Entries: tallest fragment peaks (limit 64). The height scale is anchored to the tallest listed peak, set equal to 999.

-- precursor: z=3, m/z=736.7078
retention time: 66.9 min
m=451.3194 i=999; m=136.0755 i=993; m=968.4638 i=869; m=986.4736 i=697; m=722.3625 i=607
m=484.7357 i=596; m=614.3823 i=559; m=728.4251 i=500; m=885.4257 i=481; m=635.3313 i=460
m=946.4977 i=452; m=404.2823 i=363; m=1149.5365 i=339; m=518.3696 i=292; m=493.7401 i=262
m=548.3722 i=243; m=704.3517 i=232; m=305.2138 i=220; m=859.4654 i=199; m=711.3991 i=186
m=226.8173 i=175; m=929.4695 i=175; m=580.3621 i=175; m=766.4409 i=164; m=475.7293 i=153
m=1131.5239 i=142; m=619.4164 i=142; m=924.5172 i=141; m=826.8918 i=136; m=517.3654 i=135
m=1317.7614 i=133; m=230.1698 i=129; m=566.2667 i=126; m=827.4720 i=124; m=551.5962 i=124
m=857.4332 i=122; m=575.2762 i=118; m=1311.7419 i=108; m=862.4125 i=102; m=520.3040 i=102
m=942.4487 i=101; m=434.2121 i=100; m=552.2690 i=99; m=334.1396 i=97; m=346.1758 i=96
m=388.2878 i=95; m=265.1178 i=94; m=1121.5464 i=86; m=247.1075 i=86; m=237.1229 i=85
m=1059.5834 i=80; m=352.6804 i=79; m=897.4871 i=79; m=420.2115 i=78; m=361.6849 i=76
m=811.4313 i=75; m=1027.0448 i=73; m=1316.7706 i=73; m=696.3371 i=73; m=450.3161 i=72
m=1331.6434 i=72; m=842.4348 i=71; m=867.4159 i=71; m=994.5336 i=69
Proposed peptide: [TMTpro]-SQDSYTYISMNYK[TMTpro] - 99%
Modified residues: a TMTpro tag on the N-terminus and a TMTpro tag on K13 | Formula: C86[13C]14H152N18[15N]4O31S | Calculated monoisotopic mass: 2207.1066 Da | Matched intensity: 63% | Bond coverage: 11 of 12 | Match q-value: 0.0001 | Taxon: Bdellovibrio bacteriovorus | Observed mass: 2207.102 Da
Annotation: 451.3194: y1, 136.0755: imm. Y, 968.4638: b6-H2O, 986.4736: b6, 722.3625: b4, 614.3823: y2, 728.4251: y3, 885.4257: b5, 635.3313: b3, 946.4977: y5, 1149.5365: b7, 704.3517: b4-H2O, 305.2138: cleaved tag, 859.4654: y4, 711.3991: y3-NH3, 929.4695: y5-NH3, 1131.5239: b7-H2O, 857.4332: a5, 520.3040: b2, 265.1178: internal YT, 1121.5464: a7, 247.1075: internal YT-H2O, 237.1229: internal YT-CO, 1059.5834: y6, 1331.6434: b9-H2O, 842.4348: y4-NH3, 867.4159: b5-H2O

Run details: The sample was obtained from Bdellovibrio bacteriovorus HD100. The sample: strain: HD100 and K-12 MG1655; material: cell pellet; genotype: wild type; medium: Ca/HEPES buffer. Proteins were cut into peptides with trypsin. Spectrometer: Orbitrap Fusion Lumos.